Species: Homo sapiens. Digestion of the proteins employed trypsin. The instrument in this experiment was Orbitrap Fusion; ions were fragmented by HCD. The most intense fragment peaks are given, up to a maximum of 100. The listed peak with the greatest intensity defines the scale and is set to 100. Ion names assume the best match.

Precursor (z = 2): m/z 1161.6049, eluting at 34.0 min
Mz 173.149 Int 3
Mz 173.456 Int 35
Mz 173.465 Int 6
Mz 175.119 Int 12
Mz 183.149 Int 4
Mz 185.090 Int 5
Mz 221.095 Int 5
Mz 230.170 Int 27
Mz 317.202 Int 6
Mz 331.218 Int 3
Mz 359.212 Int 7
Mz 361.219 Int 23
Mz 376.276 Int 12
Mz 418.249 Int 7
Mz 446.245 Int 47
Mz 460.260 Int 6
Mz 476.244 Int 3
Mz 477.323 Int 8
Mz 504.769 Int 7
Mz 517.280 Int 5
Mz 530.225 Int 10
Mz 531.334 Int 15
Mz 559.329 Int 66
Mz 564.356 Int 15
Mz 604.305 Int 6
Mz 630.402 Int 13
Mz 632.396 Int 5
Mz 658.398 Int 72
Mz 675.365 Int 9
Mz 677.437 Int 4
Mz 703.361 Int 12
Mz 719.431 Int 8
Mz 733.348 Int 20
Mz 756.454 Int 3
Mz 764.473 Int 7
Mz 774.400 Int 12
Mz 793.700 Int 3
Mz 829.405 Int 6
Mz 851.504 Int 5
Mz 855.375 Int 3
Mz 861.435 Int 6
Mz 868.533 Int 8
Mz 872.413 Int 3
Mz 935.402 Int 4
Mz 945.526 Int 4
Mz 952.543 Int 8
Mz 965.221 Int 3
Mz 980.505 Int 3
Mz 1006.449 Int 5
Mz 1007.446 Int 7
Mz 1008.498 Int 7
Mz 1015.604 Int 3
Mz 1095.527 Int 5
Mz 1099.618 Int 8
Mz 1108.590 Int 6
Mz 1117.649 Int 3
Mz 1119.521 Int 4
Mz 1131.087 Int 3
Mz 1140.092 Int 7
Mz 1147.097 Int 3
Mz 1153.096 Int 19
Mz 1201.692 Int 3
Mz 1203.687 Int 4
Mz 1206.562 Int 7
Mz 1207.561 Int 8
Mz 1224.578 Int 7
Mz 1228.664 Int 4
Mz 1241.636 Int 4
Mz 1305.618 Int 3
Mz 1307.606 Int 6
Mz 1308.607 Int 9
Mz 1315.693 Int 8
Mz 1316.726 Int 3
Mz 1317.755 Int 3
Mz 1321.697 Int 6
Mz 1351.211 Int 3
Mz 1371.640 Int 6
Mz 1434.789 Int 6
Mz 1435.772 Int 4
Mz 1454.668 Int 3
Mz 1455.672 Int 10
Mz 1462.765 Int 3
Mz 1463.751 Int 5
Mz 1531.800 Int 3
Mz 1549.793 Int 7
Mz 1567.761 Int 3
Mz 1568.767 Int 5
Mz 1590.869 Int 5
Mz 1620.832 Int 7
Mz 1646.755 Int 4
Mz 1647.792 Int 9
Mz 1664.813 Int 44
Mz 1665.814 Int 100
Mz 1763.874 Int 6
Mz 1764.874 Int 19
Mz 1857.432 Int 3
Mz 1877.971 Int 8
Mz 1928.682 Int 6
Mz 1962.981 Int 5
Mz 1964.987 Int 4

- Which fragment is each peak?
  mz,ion
658.398,b4
559.329,b3
446.245,b2
1664.813,y15
230.170,intact tag
361.219,y3
733.348,y6
1153.096,p-NH3++
531.334,a3
630.402,a4
175.119,y1
1308.607,y12 isotope
1647.792,y15-NH3
1207.561,y11 isotope
868.533,b6
418.249,a2
1206.562,y11
1307.606,y12
317.202,b1
1763.874,y16
604.305,y5
1006.449,y9
1568.767,y14 isotope
935.402,y8
1119.521,y10
1203.687,b9
1015.604,b7
1567.761,y14
1454.668,y13
476.244,y4

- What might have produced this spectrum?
  (tmt)-SEIVPLFTSLASDEQDSVR
How sure: 0.99

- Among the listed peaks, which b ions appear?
  b1, b2, b3, b4, b6, b7 and b9.

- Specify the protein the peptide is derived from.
  Serine/threonine-protein phosphatase 2A 65 kDa regulatory subunit A beta isoform (PPP2R1B, P30154), residues 215 to 233.